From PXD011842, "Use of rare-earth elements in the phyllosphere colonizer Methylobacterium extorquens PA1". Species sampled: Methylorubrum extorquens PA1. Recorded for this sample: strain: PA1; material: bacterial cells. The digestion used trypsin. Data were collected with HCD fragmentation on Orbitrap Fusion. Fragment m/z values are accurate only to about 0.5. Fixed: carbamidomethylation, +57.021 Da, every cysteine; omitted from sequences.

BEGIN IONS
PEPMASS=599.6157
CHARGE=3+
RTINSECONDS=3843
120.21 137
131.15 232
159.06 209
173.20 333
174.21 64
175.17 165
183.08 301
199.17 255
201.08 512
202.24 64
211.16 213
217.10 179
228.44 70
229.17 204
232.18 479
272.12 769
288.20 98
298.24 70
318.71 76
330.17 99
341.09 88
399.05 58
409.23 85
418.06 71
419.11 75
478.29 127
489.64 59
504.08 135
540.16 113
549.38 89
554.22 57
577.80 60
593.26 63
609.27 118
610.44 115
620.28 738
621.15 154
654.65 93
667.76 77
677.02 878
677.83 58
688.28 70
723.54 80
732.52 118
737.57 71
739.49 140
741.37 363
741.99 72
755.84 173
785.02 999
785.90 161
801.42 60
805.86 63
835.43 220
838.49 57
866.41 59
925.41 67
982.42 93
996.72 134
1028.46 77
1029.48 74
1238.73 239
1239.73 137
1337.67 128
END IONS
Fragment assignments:
- y_1+, 175.17
- y_2+, 232.18
- y_4+, 478.29
- y_5+, 609.27
- y_7+, 835.43
- y_8+, 982.42
- y_10++, 620.28
- y_11++, 677.02
- y_12++, 741.37
- y_13++, 785.02
- b_2+, 229.17
- y_7-H2O++, 409.23
- y_12-H2O++, 732.52
- b_2-H2O+, 211.16
- b_3-H2O+, 298.24
- a_2+, 201.08
- a_3+, 288.20
- y_3-NH3+ or b_6++, 330.17
- imm F, 120.21
Likeliest peptide: EVSELTRFPEMMDGR - 0.99
Molecular formula: C75H121N21O26S2 | Monoisotopic mass: 1795.8233 Da | Intensity explained: 50% | Bonds covered: 10 of 14 | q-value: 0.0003 | Source protein: Bifunctional purine biosynthesis protein PurH (purH, A0AAX3W8S3) | Residues: 54-68 | Organism: Methylorubrum extorquens | Observed mass: 1795.825 Da